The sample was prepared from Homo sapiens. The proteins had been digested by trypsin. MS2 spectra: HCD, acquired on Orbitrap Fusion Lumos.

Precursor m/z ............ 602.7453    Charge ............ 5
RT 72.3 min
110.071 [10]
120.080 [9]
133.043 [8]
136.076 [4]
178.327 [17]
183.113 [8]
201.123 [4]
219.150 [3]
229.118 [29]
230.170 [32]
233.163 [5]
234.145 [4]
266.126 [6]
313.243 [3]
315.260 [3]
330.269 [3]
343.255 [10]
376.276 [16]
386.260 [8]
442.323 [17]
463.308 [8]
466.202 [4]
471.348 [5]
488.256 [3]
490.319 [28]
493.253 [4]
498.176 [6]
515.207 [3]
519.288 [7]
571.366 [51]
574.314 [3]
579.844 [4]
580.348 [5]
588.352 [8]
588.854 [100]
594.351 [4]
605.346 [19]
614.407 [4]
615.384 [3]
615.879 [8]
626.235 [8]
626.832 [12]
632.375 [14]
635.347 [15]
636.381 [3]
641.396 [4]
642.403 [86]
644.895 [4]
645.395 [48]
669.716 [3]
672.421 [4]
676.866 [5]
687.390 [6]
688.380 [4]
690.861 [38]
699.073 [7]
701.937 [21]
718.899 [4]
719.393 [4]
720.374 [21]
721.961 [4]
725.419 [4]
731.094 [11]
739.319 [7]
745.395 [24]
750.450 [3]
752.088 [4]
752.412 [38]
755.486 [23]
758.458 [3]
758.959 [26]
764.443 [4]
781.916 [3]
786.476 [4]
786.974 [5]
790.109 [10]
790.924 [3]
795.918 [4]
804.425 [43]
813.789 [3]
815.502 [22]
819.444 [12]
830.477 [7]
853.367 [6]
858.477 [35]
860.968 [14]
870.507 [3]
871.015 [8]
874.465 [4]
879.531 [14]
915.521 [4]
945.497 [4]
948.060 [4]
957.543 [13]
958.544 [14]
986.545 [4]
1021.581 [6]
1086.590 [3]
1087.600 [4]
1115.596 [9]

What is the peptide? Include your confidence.
[TMT6plex]-LVEALC[Carbamidomethyl]AEHQINLIK[TMT6plex]VDDNK[TMT6plex], very high

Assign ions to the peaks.
110.071 (immonium H), 133.043 (immonium C(cam)), 201.123 (VE-28 internal), 229.118 (VE internal), 230.170 (whole tag), 266.126 (HQ internal), 315.260 (a1), 343.255 (b1), 376.276 (y1), 442.323 (b2), 466.202 (AEHQ internal), 471.348 (IK[TMT6plex] internal), 490.319 (y2), 493.253 (HQIN internal), 498.176 (C[Carbamidomethyl]AEH internal), 571.366 (b3), 579.844 (y6-18^2+), 580.348 (y6-18^2+ isotope), 588.854 (y6^2+), 605.346 (y3), 614.407 (a4), 626.832 (b9^2+), 632.375 (y12^3+), 642.403 (b4), 645.395 (y7^2+), 687.390 (K[TMT6plex]VDD internal), 690.861 (b10^2+), 699.073 (y14^3+), 701.937 (y8^2+), 720.374 (y4), 731.094 (b15^3+), 750.450 (y9-17^2+), 752.412 (y15^3+), 755.486 (b5), 758.959 (y9^2+), 790.109 (y16^3+), 795.918 (b12-17^2+), 804.425 (b12^2+), 813.789 (y17^3+), 815.502 (y10^2+), 819.444 (y5), 860.968 (b13^2+), 871.015 (y11-17^2+), 879.531 (y11^2+), 915.521 (b6), 948.060 (y12^2+), 1087.600 (a8), 1115.596 (b8)

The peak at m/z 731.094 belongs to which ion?
m/z 731.094 is due to b15^3+, that is, the first 15 residues (LVEALCAEHQINLIK), charge 3+.

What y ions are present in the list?
y1, y2, y3, y4, y5, y6, y7, y8, y9, y10, y11, y12, y14, y15, y16 and y17.

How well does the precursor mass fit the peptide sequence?
Calculation gives m/z 602.7460, hence an error of -1.2 ppm.